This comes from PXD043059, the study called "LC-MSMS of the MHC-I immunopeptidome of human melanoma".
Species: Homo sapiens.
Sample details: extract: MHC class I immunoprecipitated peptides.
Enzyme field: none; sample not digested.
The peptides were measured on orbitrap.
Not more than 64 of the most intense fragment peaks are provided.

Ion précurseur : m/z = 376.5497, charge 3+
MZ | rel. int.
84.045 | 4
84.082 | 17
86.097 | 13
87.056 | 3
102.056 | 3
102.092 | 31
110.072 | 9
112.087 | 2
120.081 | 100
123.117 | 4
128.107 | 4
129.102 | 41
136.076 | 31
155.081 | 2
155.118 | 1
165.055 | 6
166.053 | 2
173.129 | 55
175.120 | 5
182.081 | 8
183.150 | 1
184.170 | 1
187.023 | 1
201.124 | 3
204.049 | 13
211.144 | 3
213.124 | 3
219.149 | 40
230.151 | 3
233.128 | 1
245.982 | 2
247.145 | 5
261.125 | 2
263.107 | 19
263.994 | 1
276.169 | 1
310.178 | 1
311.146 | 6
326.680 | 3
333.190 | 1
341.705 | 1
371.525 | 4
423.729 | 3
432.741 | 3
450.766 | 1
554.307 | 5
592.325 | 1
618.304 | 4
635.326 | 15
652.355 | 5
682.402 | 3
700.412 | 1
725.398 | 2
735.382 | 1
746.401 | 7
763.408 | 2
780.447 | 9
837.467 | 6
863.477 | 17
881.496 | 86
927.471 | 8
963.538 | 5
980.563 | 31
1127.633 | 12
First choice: FVTKGYRTR (very high, 99%)
Modified residues: none
Theoretical neutral mass: 1126.6247 Da
Mass error: +2.3 ppm
Share of listed intensity explained: 65%
Bonds covered: 6 of 8
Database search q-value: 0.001
Protein: Multifunctional protein CAD (CAD, P27708)
Protein positions: 1408-1416
Order not fixed by the main ion series: G5-R7
Ions assigned: 84.082 (imm K-NH3) | 112.087 (imm R-NH3) | 120.081 (imm F) | 136.076 (imm Y) | 173.129 (int(VT-CO)) | 175.120 (y1) | 201.124 (int(VT)) | 219.149 (a2) | 230.151 (int(TK)) | 247.145 (b2) | 276.169 (y2) | 326.680 (y5 2+) | 432.741 (y7-NH3 2+) | 635.326 (y5-NH3) | 652.355 (y5) | 780.447 (y6) | 863.477 (y7-H2O) | 881.496 (y7) | 963.538 (y8-NH3) | 980.563 (y8) | 1127.633 (p)